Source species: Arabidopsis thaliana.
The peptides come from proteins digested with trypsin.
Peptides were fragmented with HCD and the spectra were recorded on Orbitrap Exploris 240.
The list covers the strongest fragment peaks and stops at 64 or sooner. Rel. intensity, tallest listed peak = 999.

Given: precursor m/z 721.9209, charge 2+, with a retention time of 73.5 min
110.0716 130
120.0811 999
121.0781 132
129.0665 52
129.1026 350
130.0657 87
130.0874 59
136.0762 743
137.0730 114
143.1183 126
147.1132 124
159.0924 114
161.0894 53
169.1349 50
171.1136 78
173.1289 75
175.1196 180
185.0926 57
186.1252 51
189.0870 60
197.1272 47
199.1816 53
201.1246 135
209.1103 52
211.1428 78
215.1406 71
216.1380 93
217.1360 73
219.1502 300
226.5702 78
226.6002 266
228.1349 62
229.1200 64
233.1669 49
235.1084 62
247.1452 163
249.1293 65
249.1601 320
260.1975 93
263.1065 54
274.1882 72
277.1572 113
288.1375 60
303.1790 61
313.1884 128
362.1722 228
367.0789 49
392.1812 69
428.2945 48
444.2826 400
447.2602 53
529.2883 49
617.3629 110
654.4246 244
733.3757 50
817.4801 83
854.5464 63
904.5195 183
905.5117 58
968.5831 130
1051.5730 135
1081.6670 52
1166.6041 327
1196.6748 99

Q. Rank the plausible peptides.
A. VFDINSLPLPSKL (99%)

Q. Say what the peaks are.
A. 120.08 [F immonium]; 444.28 [y4]; 1166.60 [b11-NH3]; 219.15 [a2]; 654.42 [y6]; 362.17 [b3]; 247.15 [b2]; 968.58 [y9]; 313.19 [internal PSK]; 260.20 [y2]; 854.55 [y8]; 1081.67 [y10]

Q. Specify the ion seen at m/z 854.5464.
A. m/z 854.5464 is labelled y8, which refers to the last 8 residues (SLPLPSKL), charge 1+.